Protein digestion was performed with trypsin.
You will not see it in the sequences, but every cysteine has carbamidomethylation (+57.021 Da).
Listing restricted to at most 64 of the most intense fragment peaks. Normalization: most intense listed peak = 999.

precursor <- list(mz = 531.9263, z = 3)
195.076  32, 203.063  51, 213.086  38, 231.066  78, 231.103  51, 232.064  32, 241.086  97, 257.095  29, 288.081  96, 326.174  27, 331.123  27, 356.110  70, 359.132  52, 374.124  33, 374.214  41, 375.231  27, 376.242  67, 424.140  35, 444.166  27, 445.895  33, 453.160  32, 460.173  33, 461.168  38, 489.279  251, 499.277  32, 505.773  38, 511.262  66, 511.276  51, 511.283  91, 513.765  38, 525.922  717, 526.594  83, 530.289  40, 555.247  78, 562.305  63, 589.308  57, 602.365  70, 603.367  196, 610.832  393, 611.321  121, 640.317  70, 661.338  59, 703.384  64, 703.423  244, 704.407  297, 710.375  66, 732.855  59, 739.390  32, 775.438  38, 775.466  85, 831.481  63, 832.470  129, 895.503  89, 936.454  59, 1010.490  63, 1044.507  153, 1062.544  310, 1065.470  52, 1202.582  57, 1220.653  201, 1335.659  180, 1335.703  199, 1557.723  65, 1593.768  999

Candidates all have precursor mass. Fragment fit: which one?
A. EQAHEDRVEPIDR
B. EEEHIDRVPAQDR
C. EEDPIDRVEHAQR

The answer is C, EEDPIDRVEHAQR. Totals of matched b and y ions: 1 for A, 2 for B and 11 for C.

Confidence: very high, 99%
Peak annotations: 1593.768 p; 525.922 p-H2O+++; 610.832 y10++; 1220.653 y10; 1335.659 y11; 241.086 b2-H2O; 895.503 y7; 356.110 b3-H2O; 640.317 y5; 562.305 y9++; 732.855 y12++; 936.454 b8-H2O; 1065.470 b9-H2O; 511.276 y4; 374.214 y3; 374.124 b3; 453.160 b4-H2O; 739.390 y6; 326.174 int. DPI